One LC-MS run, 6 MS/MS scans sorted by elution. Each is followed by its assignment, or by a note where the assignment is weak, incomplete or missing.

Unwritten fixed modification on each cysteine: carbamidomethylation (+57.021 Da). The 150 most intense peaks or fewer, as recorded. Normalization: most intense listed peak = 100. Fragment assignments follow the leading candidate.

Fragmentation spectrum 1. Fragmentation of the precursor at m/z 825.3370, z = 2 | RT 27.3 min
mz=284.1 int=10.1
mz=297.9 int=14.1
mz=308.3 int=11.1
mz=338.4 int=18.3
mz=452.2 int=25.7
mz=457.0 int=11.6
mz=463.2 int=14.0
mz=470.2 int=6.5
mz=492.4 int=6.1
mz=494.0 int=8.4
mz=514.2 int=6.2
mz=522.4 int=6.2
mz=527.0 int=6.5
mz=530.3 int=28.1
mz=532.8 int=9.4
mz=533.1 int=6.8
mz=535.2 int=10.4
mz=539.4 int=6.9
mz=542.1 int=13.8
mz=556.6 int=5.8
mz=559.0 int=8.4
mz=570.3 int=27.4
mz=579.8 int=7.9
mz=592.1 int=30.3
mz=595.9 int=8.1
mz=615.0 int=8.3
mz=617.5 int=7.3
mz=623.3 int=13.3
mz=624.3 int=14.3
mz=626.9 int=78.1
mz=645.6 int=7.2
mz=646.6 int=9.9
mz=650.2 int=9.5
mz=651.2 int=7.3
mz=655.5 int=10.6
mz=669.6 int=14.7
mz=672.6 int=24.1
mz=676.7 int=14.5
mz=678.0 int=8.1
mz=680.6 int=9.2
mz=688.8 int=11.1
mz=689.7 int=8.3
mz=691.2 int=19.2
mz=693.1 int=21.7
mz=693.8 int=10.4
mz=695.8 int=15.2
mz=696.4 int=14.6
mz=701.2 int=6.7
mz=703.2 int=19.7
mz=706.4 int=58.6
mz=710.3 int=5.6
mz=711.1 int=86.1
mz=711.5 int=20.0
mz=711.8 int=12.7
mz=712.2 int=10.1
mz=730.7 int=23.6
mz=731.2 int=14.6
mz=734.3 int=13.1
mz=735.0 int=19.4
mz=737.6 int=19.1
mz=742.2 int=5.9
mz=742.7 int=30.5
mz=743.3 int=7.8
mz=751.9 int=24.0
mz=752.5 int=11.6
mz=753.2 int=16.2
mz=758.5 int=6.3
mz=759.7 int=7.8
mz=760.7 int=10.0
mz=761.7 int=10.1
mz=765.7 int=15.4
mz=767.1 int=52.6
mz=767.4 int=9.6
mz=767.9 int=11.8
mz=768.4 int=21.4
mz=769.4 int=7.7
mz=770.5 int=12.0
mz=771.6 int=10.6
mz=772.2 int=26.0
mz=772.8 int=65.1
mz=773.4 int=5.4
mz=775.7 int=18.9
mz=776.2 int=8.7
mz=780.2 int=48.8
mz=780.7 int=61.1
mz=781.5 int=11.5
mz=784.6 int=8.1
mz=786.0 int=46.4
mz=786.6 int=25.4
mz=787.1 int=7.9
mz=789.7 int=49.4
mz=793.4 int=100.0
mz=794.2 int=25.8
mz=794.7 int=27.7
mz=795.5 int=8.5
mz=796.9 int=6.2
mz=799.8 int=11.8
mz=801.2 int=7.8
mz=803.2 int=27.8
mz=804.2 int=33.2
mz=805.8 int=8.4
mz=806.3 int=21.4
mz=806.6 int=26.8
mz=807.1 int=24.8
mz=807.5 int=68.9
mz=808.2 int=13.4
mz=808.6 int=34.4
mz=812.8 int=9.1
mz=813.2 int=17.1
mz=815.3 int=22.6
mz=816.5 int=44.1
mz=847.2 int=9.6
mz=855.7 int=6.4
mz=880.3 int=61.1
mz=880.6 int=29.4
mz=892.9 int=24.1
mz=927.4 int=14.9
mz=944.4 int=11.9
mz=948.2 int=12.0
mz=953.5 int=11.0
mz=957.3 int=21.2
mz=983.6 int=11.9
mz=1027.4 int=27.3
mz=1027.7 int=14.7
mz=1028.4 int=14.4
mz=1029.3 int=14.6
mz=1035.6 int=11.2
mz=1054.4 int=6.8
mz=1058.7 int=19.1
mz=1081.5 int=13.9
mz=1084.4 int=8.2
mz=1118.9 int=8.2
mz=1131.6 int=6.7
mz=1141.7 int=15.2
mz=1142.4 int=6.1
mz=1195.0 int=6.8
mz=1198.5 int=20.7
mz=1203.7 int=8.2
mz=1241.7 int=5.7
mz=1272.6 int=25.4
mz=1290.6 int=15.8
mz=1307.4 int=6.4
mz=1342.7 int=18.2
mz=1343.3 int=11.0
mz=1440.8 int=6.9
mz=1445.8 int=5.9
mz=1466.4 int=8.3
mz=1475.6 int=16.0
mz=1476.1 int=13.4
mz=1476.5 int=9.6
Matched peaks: none made
Best match: none found
Observed mass: 1648.659 Da

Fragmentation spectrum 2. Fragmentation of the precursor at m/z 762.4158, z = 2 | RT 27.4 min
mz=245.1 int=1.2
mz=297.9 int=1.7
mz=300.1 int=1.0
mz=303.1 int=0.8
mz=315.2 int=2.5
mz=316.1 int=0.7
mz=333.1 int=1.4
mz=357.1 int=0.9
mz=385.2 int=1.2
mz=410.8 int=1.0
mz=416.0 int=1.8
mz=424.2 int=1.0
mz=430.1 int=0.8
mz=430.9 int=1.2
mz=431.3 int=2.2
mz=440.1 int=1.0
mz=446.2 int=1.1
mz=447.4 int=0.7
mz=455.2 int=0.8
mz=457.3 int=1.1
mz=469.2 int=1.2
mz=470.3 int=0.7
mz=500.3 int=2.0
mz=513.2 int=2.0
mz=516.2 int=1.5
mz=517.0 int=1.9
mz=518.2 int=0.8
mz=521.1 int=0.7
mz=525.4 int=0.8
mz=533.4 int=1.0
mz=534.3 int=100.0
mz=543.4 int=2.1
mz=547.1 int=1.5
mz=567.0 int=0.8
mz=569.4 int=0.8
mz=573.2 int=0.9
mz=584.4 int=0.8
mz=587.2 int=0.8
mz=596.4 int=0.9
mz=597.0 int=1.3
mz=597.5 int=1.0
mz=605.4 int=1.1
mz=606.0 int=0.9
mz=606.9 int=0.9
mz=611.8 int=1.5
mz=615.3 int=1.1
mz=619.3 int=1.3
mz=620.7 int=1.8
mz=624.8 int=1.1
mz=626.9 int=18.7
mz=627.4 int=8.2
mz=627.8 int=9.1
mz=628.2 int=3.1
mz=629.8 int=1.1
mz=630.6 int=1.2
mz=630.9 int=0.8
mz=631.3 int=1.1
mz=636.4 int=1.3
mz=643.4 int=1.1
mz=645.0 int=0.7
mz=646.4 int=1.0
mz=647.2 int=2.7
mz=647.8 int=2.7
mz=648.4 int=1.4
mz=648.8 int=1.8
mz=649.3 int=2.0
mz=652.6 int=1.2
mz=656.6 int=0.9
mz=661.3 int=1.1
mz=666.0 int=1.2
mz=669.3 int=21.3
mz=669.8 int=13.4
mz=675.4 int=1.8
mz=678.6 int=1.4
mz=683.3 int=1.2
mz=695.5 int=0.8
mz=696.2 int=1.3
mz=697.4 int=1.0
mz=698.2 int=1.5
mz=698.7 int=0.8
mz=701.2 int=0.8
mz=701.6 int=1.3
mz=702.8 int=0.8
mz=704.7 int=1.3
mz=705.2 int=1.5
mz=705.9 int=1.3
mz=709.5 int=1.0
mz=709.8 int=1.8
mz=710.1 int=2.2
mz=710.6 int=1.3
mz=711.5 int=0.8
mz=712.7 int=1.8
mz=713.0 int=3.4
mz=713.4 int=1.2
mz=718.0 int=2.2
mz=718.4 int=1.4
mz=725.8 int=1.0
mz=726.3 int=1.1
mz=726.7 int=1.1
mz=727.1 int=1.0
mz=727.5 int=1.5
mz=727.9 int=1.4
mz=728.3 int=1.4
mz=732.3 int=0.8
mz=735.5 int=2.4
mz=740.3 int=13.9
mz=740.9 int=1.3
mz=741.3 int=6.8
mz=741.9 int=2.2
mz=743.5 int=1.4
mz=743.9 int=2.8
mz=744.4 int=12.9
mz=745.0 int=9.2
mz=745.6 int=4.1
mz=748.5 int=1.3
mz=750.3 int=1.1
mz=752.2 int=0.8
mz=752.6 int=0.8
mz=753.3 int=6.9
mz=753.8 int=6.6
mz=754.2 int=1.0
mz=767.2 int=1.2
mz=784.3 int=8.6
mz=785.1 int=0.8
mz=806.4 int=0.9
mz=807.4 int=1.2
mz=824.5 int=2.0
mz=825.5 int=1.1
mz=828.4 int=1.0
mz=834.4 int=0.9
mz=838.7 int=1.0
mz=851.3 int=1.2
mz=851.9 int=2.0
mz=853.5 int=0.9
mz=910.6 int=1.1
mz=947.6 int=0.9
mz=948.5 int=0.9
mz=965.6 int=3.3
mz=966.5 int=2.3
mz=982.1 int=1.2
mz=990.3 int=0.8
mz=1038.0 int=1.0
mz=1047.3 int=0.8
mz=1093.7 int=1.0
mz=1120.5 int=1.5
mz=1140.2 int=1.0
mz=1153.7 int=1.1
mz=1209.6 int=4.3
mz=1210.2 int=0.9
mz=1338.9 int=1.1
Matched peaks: y3 (315.2), y5 (500.3), y9 (965.6), y12^2 (669.3), y13^2 (713.0), b4 (431.3), b11 (1209.6), parent-H2O^2 (753.3), y9 iso1 (966.5)
Best match: VSPFKNTSYGKPAK (0.90)
Calculated monoisotopic mass: 1522.8144 Da
Observed mass: 1522.817 Da

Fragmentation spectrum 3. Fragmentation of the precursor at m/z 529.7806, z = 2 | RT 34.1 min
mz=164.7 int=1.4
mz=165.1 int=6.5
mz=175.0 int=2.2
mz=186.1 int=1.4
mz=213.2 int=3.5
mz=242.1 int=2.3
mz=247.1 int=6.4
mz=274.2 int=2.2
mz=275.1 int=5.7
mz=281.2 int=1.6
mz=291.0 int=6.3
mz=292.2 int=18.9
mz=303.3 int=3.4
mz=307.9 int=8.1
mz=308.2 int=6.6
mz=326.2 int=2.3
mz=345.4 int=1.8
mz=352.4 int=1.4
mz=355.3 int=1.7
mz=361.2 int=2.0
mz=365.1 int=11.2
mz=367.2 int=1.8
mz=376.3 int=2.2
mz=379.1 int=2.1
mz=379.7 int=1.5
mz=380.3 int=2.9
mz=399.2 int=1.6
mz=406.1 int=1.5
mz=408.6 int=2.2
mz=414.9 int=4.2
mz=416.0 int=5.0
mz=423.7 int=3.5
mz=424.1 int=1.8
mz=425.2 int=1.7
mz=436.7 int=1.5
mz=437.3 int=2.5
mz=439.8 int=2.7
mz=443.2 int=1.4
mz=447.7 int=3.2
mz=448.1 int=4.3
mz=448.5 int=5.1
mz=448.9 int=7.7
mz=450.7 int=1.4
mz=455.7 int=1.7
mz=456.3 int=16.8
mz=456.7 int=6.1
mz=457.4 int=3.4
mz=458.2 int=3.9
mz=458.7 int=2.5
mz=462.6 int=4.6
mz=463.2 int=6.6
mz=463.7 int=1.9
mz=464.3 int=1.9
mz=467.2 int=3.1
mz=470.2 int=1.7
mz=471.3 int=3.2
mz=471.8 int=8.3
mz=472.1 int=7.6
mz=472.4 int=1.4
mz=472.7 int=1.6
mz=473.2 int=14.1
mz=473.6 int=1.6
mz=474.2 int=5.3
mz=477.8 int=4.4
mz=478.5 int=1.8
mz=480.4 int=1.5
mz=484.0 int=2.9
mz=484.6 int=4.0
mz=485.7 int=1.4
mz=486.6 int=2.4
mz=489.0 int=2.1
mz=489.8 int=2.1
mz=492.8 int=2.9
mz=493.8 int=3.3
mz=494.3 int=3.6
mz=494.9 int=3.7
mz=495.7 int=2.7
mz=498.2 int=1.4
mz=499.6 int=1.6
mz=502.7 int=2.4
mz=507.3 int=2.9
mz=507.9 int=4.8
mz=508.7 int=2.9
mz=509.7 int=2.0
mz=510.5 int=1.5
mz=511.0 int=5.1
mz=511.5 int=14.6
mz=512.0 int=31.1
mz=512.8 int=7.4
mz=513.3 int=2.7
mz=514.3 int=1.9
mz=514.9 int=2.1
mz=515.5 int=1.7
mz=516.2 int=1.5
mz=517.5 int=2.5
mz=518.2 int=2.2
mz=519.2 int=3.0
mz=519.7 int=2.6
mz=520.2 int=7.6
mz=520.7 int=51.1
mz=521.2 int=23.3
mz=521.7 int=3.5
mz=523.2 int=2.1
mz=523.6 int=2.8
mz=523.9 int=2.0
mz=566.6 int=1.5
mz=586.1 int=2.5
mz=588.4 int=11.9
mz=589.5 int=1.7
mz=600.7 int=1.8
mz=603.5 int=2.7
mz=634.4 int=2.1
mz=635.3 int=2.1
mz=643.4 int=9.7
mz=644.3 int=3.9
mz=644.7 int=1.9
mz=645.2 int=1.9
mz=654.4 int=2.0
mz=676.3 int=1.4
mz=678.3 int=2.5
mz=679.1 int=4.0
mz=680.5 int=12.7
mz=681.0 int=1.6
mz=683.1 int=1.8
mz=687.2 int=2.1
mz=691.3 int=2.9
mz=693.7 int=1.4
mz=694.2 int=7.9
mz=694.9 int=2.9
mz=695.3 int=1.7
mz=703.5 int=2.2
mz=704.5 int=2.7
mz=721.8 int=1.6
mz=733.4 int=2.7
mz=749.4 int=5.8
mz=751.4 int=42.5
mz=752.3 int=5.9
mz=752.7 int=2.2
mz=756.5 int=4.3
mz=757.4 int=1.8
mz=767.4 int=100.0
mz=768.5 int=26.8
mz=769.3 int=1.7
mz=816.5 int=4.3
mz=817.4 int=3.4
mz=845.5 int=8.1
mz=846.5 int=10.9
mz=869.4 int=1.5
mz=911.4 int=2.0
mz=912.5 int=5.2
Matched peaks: y3 (365.1), y6 (680.5), y7 (767.4), b2 (292.2), b3 (379.1), b8 (912.5), y7-H2O (749.4), b2-H2O (274.2), b2-NH3 (275.1), parent-H2O^2 (520.7), y7 iso1 (768.5)
Best match: YKSSLDAFK (0.55) / another sequence or form (0.45)
Observed mass: 1057.547 Da

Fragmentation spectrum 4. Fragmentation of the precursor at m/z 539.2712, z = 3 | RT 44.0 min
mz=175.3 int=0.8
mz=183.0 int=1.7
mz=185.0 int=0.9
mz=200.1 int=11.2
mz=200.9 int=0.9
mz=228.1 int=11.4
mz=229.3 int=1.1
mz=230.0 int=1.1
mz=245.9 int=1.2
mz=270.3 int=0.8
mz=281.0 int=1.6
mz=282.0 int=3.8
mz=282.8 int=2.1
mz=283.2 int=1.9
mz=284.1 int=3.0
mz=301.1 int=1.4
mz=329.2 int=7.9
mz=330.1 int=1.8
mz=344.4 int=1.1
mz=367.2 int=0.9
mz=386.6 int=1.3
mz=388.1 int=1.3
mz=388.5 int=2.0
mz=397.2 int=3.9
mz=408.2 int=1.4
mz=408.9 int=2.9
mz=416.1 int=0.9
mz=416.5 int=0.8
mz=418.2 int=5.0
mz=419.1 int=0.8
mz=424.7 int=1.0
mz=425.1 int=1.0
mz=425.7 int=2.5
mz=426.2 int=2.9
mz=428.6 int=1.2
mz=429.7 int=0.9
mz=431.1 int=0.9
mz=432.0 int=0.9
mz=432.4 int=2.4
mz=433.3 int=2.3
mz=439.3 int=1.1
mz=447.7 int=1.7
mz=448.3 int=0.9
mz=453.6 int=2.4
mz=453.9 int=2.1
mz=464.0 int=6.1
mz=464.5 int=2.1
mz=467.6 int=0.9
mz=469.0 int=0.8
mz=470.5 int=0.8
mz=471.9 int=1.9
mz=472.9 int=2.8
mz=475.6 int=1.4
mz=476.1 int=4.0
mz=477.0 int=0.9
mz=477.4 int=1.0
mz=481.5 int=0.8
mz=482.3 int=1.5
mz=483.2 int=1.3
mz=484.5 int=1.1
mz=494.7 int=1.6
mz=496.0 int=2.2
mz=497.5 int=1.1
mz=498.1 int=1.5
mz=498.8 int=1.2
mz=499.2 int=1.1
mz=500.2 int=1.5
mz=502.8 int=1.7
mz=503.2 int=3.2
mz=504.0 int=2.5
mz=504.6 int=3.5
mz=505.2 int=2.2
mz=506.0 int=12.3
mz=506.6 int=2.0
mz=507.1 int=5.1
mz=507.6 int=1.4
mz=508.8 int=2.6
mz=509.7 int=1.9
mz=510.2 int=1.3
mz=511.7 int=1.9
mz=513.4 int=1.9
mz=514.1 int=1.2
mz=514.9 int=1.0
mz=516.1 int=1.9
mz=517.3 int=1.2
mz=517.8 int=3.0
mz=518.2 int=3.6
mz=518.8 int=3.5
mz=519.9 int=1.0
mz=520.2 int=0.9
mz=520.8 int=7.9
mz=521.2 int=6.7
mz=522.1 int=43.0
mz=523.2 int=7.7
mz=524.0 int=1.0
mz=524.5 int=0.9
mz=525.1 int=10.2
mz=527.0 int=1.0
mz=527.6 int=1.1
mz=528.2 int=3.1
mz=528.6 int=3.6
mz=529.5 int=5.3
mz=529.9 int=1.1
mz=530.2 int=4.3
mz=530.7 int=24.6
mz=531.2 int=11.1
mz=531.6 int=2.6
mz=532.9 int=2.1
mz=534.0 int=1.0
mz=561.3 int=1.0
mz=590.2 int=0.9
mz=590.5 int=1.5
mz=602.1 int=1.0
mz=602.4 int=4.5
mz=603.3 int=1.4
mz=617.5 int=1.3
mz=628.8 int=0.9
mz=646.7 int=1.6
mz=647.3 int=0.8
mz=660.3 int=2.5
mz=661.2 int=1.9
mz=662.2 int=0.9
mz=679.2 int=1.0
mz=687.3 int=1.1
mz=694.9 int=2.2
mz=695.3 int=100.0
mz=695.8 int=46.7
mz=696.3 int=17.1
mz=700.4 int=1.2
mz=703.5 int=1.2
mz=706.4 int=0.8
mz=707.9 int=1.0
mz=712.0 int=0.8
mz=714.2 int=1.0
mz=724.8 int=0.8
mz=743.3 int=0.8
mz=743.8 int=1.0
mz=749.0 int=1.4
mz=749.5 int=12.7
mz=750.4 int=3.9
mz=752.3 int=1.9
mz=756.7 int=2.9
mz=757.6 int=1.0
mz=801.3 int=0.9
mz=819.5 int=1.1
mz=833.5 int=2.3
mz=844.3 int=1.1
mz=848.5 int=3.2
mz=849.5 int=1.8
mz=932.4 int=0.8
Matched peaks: none made
Best match: unknown
Observed mass: 1614.792 Da

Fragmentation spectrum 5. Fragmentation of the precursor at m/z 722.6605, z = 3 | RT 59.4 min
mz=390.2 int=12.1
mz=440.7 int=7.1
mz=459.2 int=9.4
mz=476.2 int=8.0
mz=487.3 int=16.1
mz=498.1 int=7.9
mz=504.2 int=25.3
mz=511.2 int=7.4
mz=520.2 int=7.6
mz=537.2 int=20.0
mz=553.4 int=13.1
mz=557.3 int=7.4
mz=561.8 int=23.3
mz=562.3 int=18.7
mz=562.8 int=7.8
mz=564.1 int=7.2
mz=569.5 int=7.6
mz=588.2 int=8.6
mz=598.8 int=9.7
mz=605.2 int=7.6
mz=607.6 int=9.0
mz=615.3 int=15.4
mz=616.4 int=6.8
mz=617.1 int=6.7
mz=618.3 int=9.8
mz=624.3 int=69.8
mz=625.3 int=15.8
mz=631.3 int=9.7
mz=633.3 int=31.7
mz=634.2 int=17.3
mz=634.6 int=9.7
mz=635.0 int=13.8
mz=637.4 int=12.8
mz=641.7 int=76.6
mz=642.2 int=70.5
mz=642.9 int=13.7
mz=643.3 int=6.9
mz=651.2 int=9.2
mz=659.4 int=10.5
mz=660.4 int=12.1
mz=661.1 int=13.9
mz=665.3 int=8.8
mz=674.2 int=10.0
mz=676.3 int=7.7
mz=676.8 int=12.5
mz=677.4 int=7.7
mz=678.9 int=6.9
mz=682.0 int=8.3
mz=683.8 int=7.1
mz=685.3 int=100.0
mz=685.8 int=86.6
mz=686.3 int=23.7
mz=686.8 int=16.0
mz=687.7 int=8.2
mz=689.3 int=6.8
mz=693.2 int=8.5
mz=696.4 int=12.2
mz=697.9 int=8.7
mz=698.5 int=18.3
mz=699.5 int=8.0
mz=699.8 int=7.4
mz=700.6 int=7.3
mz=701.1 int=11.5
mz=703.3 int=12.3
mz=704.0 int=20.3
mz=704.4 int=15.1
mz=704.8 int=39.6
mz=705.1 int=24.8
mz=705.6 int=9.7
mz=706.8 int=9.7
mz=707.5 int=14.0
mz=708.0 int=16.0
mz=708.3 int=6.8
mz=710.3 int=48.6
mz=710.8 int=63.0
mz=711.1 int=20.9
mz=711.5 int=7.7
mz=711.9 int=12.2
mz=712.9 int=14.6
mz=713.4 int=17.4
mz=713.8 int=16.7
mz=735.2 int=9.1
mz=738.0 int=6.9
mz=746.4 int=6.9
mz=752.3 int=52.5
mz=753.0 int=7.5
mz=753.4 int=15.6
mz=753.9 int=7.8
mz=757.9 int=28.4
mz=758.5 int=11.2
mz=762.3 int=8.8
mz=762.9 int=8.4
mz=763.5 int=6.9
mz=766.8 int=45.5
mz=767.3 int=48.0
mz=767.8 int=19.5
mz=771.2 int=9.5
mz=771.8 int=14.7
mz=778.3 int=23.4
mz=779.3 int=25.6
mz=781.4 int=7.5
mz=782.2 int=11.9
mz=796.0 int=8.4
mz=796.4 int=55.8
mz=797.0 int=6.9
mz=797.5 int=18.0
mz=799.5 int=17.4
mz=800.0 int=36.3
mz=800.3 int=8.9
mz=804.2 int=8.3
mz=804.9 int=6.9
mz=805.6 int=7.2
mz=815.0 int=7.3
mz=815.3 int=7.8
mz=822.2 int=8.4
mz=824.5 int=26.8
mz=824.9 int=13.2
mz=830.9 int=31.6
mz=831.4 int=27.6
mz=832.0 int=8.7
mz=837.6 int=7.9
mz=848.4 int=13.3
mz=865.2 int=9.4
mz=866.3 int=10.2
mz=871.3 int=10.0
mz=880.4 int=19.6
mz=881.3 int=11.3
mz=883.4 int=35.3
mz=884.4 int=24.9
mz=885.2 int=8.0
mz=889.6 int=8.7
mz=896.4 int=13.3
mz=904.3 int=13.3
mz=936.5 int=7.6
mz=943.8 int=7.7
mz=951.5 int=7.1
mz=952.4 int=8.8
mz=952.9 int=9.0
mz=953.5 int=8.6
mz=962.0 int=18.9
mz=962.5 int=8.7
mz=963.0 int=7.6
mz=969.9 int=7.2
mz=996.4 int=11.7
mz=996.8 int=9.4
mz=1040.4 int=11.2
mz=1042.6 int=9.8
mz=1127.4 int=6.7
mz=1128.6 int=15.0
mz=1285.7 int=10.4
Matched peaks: none made
Best match: unknown
Observed mass: 2164.960 Da

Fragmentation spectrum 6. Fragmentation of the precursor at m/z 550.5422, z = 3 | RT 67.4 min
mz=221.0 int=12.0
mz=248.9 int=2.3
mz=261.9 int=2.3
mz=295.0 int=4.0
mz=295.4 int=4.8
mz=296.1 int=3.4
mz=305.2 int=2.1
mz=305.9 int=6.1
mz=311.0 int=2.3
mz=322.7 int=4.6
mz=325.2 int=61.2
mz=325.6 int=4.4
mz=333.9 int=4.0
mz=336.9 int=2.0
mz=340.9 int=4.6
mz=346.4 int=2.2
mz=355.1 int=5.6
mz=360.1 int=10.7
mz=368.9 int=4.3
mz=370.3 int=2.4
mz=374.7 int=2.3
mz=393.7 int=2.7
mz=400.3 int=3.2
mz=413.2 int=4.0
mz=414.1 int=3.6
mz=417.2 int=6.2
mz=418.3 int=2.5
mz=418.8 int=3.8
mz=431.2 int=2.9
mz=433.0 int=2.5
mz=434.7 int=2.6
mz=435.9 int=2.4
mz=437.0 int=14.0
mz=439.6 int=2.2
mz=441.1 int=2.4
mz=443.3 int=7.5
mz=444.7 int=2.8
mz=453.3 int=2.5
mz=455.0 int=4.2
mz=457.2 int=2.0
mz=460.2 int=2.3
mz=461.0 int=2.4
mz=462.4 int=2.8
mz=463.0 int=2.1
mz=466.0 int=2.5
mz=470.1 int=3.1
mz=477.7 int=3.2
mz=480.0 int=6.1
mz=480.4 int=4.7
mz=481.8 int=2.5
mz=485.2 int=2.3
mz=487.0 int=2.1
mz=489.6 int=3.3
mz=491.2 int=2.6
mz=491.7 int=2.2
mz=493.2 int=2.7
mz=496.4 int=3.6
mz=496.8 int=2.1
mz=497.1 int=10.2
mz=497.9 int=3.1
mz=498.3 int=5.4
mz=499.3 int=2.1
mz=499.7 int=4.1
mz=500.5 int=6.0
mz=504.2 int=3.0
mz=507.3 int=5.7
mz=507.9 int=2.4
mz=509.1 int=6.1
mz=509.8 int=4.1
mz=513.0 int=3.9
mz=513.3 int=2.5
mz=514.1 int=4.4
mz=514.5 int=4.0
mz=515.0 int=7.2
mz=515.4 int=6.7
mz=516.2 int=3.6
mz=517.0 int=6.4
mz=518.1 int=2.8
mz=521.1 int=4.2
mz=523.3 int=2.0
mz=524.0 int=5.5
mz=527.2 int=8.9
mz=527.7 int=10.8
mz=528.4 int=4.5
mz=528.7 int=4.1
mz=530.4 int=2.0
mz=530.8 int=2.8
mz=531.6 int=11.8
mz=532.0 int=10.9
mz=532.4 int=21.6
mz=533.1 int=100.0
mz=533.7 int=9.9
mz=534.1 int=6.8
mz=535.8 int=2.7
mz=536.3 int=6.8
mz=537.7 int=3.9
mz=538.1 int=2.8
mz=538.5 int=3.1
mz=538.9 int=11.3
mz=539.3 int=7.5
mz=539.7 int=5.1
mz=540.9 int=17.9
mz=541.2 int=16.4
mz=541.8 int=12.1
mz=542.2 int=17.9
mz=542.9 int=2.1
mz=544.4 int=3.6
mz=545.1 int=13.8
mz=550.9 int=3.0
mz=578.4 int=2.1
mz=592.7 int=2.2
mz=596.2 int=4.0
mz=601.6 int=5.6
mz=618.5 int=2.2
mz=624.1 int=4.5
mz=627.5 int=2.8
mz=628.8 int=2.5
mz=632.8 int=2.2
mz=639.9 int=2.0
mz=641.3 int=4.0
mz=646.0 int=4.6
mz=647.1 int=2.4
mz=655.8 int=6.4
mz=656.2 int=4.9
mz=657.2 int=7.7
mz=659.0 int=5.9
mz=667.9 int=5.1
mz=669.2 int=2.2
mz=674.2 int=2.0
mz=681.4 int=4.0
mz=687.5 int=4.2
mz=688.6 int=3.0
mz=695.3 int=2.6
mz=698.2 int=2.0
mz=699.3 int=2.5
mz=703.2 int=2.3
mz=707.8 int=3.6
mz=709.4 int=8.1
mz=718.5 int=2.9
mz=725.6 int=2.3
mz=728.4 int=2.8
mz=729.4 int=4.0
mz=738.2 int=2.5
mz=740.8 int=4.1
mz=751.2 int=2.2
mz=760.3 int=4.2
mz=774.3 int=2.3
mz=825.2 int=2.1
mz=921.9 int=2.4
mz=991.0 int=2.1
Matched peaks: none made
Best match: unassigned
Observed mass: 1648.605 Da

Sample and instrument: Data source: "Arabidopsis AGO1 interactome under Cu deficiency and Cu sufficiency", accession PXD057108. organism=Arabidopsis thaliana. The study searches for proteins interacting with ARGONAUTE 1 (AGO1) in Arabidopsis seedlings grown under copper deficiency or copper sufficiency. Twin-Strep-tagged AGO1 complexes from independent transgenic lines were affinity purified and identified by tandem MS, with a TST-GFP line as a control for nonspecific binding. The sample: strain: Col-0; material: seedlings; time: 12 days growth; extract: Strep-Tactin affinity purification of TST-AGO1 complexes. The protease here was trypsin. Mass spectrometer: Orbitrap Fusion. Fragmentation method: CID. Fragment m/z values are accurate only to about 0.5.